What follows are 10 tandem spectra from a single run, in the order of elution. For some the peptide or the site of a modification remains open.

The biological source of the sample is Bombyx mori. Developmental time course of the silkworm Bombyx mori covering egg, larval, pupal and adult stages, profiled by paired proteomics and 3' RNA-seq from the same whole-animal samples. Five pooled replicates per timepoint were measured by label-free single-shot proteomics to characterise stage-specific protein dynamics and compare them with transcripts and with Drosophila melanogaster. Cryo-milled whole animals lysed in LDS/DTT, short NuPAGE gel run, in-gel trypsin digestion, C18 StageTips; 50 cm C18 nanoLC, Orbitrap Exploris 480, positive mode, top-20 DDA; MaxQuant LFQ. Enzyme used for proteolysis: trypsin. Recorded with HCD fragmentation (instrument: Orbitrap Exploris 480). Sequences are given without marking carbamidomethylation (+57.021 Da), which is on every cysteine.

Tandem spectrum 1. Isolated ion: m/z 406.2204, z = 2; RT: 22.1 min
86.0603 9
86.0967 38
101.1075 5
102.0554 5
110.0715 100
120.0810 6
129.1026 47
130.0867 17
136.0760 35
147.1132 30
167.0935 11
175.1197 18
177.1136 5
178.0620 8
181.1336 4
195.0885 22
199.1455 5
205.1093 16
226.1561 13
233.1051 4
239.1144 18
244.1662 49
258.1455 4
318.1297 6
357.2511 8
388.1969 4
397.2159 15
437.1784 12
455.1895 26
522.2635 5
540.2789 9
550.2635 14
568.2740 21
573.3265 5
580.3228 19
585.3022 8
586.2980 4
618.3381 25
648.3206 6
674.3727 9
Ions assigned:
110.07  H immonium
244.17  y2
129.10  y1-18
86.10  L/I immonium
147.11  y1
455.19  b4
568.27  b5
239.11  b2
130.09  y1-17
397.22  p-18^2
550.26  b5-18
226.16  y2-18
437.18  b4-18
674.37  y6
540.28  a5
357.25  y3
318.13  TTD internal
101.11  K immonium
573.33  y5
Candidate sequences:
  HTTDLPK	confident, 99%
Cleavages seen: 5 of 6

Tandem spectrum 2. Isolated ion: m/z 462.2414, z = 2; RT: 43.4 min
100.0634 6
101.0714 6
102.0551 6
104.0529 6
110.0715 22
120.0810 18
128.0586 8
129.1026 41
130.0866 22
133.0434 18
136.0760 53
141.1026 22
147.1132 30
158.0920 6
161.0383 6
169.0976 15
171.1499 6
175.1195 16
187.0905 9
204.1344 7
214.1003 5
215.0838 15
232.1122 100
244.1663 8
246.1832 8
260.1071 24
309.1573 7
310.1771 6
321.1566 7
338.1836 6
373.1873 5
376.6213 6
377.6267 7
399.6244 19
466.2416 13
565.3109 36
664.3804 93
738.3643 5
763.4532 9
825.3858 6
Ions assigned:
232.11  a2
664.38  y5
136.08  Y immonium
565.31  y4
260.11  b2
133.04  a1
175.12  y1
466.24  y3
763.45  y6
321.16  y2-17
101.07  Q immonium
338.18  y2
158.09  y1-17
Candidate sequences:
  CVVVQYR	confident, 99%
Cleavages seen: 6 of 6

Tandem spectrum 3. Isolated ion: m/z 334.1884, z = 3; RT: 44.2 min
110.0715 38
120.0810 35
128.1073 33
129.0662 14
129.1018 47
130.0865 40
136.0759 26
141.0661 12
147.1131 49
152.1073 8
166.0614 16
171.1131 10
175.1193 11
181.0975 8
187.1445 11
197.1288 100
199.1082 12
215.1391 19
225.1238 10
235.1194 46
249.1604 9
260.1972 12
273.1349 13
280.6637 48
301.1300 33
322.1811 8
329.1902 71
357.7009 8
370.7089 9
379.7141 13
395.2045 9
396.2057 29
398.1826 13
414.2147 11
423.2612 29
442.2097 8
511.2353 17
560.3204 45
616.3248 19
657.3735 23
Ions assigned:
329.19  y5^2
147.11  y1
280.66  y4^2
129.10  y1-18
235.12  PH internal
560.32  y4
130.09  y1-17
110.07  H immonium
301.13  HY internal
423.26  y3
136.08  Y immonium
657.37  y5
215.14  a2
398.18  PHY internal
379.71  y6^2
273.13  HY-28 internal
199.11  TP internal
260.20  y2
414.21  HYL internal
171.11  TP-28 internal
225.12  b2-18
370.71  y6-18^2
181.10  TP-18 internal
Candidate sequences:
  ELTPHYLK	confident, 99%
Cleavages seen: 6 of 7

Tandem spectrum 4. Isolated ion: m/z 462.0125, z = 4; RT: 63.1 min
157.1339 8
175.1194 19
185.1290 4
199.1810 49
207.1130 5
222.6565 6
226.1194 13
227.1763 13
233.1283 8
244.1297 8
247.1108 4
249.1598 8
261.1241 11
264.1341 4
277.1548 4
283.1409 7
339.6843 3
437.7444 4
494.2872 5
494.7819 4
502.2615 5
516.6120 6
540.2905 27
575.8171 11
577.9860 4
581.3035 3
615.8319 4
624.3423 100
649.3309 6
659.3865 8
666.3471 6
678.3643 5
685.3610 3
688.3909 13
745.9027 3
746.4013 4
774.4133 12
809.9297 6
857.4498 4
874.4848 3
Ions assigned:
624.34  y10^2
199.18  a2
540.29  y14^3
175.12  y1
688.39  y11^2
227.18  b2
774.41  y13^2
261.12  PY internal
575.82  y9^2
244.13  DK internal
233.13  PY-28 internal
249.16  YI-28 internal
157.13  LA-28 internal
222.66  y3^2
516.61  y13^3
809.93  y14^2
494.29  y8^2
577.99  y15^3
857.45  y7-17
437.74  y7^2
746.40  y12^2 isotope
277.15  YI internal
615.83  y10-17^2
185.13  LA internal
874.48  y7
685.36  y5-17
745.90  y12^2
Candidate sequences:
  ILAGDKPYITAEELRR	confident, 99%
Cleavages seen: 11 of 15

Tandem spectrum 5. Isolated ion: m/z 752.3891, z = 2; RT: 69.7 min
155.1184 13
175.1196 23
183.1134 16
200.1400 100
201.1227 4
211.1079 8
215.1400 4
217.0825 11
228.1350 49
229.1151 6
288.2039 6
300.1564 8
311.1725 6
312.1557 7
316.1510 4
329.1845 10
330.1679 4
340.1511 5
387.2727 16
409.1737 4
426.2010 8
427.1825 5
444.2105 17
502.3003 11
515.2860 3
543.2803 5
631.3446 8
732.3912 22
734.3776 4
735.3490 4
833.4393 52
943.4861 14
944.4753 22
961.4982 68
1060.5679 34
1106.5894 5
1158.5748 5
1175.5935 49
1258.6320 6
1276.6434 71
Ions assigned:
200.14  a2
1276.64  y11
961.50  y8
833.44  y7
228.14  b2
1175.59  y10
1060.57  y9
175.12  y1
944.48  y8-17
732.39  y6
444.21  b4
387.27  y3
943.49  y8-18
217.08  TD internal
502.30  y4
329.18  b3
631.34  y5
426.20  b4-18
211.11  b2-17
312.16  b3-17
311.17  b3-18
288.20  y2
1258.63  y11-18
543.28  b5
427.18  b4-17
1158.57  y10-17
316.15  TDV internal
330.17  LTD internal
215.14  LT internal
515.29  a5
Candidate sequences:
  NLTDVQTTEDVIR	confident, 99%
Cleavages seen: 11 of 12

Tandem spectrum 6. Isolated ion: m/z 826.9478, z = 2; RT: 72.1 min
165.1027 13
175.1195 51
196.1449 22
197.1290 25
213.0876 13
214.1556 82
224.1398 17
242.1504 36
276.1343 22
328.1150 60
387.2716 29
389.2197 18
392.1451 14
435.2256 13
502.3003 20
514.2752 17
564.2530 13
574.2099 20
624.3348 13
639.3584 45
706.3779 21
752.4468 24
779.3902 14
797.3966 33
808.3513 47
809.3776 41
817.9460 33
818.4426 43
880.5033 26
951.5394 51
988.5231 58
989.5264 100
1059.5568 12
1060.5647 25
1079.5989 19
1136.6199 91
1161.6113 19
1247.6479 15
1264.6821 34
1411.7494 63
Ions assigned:
1136.62  y10
214.16  a2
1411.75  y12
175.12  y1
951.54  y8
639.36  y5
818.44  p-17^2
242.15  b2
1264.68  y11
817.95  p-18^2
387.27  y3
880.50  y7
752.45  y6
276.13  FQ internal
706.38  y12^2
502.30  y4
1079.60  y9
389.22  b3
224.14  b2-18
1247.65  y11-17
624.33  y11-17^2
Candidate sequences:
  QIFQGQAQIHDVLR	confident, 99%
Cleavages seen: 11 of 13

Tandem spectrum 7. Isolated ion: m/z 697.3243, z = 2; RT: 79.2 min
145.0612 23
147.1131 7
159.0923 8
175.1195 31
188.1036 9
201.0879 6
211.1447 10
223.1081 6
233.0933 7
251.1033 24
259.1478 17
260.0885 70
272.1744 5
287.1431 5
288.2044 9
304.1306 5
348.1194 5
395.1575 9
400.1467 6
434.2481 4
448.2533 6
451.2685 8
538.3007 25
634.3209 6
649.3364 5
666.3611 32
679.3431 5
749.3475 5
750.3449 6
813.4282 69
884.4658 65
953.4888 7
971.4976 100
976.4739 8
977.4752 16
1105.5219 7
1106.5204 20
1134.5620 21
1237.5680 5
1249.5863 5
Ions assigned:
971.50  y8
260.09  b3
813.43  y6
884.47  y7
666.36  y5
175.12  y1
538.30  y4
251.10  YS internal
145.06  b2
1134.56  y9
288.20  y2
451.27  y3
233.09  YS-18 internal
953.49  y8-18
223.11  YS-28 internal
649.34  y5-17
1249.59  y10
Candidate sequences:
  SGDYSAFQSYIR	confident, 99%
Cleavages seen: 10 of 11

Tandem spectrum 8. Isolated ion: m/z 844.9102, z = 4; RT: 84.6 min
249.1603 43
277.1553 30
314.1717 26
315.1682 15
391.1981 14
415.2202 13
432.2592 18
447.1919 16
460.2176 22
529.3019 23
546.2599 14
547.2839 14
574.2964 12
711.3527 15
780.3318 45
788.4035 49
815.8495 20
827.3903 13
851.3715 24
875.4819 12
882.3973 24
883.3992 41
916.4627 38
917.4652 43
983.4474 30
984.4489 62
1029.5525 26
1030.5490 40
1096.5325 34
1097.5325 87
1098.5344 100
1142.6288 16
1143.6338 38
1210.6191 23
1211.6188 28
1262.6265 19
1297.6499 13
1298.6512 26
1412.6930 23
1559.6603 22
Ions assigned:
780.33  y13^2
851.37  y15^2
529.30  b5
1559.66  y13
815.85  y14^2
Candidate sequences:
  VTTQVVSGTVTQLDFVAAPTGEESHYQCHSK	tentative, 60%
Further peaks fit a co-eluting peptide: LYNSILTGDYDSAVR/2 at m/z 843.93, with b2 277.16, b3 391.20, y4 432.26, y5 547.28, y8 882.40, y9 983.45, y10 1096.53

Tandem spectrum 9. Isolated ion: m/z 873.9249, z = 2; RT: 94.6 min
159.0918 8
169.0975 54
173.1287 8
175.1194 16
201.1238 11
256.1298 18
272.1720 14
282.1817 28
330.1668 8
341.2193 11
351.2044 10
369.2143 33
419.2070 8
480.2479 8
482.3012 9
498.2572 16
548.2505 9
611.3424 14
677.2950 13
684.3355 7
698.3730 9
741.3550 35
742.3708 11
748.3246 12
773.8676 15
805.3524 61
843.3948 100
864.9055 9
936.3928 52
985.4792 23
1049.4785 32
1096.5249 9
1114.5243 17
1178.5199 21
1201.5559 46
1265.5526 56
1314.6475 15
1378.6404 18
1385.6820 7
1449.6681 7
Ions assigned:
805.35  y7
1265.55  y11
169.10  PA internal
936.39  y8
1201.56  y11-64
741.36  y7-64
369.21  b4
1049.48  y9
282.18  PAL internal
985.48  y9-64
1178.52  y10
1378.64  y12
256.13  SPA internal
1114.52  y10-64
175.12  y1
498.26  PALSE internal
773.87  y14^2
272.17  y2
611.34  PALSEL internal
677.30  y5
748.32  y6
341.22  a4
201.12  b2
351.20  b4-18
698.37  b7
548.25  y4
482.30  b5
173.13  a2
330.17  LSE internal
419.21  y3
684.34  y6-64
1449.67  y13
1385.68  y13-64
Candidate sequences:
  LSPALSELMGAEEM(+15.99)PR	confident, 99%
Cleavages seen: 14 of 15

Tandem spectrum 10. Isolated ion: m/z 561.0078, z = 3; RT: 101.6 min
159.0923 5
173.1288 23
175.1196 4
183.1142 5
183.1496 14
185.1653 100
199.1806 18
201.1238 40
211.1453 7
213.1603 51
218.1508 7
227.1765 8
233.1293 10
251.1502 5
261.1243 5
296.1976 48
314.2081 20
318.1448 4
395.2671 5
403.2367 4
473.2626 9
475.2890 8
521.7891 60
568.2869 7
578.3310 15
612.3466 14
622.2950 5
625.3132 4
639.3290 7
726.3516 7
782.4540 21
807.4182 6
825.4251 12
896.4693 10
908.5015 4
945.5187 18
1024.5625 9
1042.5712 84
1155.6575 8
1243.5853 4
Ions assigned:
185.17  a2
1042.57  y10
521.79  y10^2
213.16  b2
296.20  ISL-18 internal
201.12  y2-17
782.45  y8
314.21  ISL internal
199.18  LL-28 internal
945.52  y9
578.33  y11^2
612.35  y6
183.15  LP-28 internal
233.13  PY-28 internal
1024.56  y10-18
473.26  y9^2
1155.66  y11
475.29  y5
227.18  LL internal
218.15  y2
568.29  PYGLH internal
211.15  LP internal
261.12  PY internal
251.15  LH internal
395.27  b4-18
318.14  PYG internal
625.31  PYGLHG internal
Candidate sequences:
  LVISLLPYGLHGTVAK	confident, 99%
Cleavages seen: 8 of 15